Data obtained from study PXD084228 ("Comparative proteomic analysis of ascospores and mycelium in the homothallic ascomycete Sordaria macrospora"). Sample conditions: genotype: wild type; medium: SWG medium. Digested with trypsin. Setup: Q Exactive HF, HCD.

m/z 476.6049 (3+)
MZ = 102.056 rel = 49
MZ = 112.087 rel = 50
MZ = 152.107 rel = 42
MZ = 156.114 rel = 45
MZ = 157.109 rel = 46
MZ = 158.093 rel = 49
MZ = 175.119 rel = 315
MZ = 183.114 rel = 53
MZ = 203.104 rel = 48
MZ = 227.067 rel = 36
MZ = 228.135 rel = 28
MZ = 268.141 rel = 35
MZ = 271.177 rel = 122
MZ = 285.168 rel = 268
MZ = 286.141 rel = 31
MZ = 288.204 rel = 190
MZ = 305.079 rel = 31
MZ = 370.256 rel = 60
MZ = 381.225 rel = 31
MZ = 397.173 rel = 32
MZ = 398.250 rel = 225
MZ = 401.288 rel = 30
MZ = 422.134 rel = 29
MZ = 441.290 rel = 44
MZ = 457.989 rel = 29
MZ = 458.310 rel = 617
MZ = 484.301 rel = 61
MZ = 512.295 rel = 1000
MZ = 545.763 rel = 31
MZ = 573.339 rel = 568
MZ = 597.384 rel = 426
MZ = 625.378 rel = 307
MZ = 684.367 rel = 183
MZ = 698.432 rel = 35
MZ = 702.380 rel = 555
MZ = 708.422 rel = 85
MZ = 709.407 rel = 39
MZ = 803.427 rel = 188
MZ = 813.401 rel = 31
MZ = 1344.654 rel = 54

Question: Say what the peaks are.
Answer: b4 512.295 | y4 458.310 | y5 573.339 | y6 702.380 | a5 597.384 | y1 175.119 | b5 625.378 | b2 285.168 | b3 398.250 | y2 288.204 | y7 803.427 | y6-H2O 684.367 | y2-NH3 271.177 | b6-H2O 708.422 | a4 484.301 | a3 370.256 | Imm-R-NH3 112.087 | Imm-E 102.056 | y1-NH3 158.093 | y1-H2O 157.109 | b6-NH3 709.407 | b2-NH3 268.141 | internal DGL 286.141 | b3-NH3 381.225 | y3 401.288 | internal LN 228.135

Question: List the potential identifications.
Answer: RQLNLTEDGLLR
P(correct): 0.99

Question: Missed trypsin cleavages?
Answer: The number of missed sites is 1: after R1.

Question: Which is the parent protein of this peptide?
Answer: 1,4-alpha-glucan-branching enzyme (SMACR_04163, A0A8S8ZS78), residues 568 to 579.

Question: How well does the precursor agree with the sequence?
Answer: With a calculated m/z of 476.6037, the error comes to +2.5 ppm.

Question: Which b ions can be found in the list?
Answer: b2, b3, b4 and b5.